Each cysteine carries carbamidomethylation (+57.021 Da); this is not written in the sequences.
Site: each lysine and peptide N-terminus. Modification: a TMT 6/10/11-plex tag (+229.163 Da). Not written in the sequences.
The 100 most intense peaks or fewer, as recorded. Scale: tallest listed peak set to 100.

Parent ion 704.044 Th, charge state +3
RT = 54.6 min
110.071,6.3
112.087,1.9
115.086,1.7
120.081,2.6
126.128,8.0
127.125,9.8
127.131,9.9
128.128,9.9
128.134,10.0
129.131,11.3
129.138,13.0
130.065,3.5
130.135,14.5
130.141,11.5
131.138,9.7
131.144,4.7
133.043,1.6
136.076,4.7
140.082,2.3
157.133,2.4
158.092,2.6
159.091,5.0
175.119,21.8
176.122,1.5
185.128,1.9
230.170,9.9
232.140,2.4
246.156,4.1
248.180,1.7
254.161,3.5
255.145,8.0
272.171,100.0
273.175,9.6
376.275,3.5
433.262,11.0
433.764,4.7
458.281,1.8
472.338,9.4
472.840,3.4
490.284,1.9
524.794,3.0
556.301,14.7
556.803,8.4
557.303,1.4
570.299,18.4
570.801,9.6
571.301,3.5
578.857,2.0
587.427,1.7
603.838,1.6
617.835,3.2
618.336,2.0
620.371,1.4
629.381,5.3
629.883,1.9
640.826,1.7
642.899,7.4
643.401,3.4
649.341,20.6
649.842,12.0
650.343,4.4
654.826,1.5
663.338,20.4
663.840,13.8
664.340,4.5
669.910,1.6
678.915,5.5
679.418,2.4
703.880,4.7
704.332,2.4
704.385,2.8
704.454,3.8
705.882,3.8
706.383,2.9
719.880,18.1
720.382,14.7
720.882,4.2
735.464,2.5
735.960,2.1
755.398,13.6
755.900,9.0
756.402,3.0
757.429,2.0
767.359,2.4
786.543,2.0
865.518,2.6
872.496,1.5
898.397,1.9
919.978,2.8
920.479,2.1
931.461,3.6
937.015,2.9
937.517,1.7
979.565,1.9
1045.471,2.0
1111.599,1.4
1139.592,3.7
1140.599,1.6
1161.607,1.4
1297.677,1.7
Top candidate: KYDNCWLALTDPR
Confidence: 99%
Other candidates: none
Modifications: only the fixed ones; Formula: C89[13C]8H150N22[15N]2O26S; Monoisotopic mass: 2109.1083 Da; Backbone bonds with an ion: 9 of 12; From protein: Phosphoenolpyruvate carboxykinase, cytosolic [GTP] (Pck1, Q9Z2V4); Protein positions: 71-83; Precursor neutral mass: 2109.110 Da; Order taken from the database: Y2-D3, L9-D11
Fragment matches: y1 175.119 | y2 272.171 | b1 587.427 | b3 865.518 | b3(2+) 433.262 | b4 979.565 | b4(2+) 490.284 | b5 1139.592 | b5(2+) 570.299 | b6(2+) 663.338 | b7(2+) 719.880 | b8(2+) 755.398 | b11(2+) 919.978 | y1-NH3 158.092 | y2-H2O 254.161 | y2-NH3 255.145 | b6-NH3(2+) 654.826 | a5 1111.599 | int(LA-CO) 157.133 | int(LA) 185.128 | immonium R-NH3 112.087 | immonium C(cam) 133.043 | immonium Y 136.076 | immonium W 159.091 | intact tag 230.170 | reporter ion 126.128 | reporter ion 127.125 | reporter ion 127.131 | reporter ion 128.128 | reporter ion 128.134 | reporter ion 129.131 | reporter ion 129.138 | reporter ion 130.135 | reporter ion 130.141 | reporter ion 131.138 | reporter ion 131.144 | y1 13C 176.122 | y2 13C 273.175 | b3(2+) 13C 433.764 | b5(2+) 13C 570.801 | b5(2+) 13C2 571.301 | b6(2+) 13C 663.840 | b6(2+) 13C2 664.340 | b7(2+) 13C 720.382 | b7(2+) 13C2 720.882 | b8(2+) 13C 755.900 | b8(2+) 13C2 756.402 | b11(2+) 13C 920.479 | b5 13C 1140.599

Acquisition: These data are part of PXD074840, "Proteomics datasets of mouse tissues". The sample was obtained from Mus musculus. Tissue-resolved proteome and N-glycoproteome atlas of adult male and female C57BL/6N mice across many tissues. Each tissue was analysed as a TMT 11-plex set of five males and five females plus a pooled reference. The sample: strain: C57BL/6N; sex: male and female mixed in TMT set. Proteins were cut into peptides with trypsin. These are HCD spectra acquired on Orbitrap Exploris 240.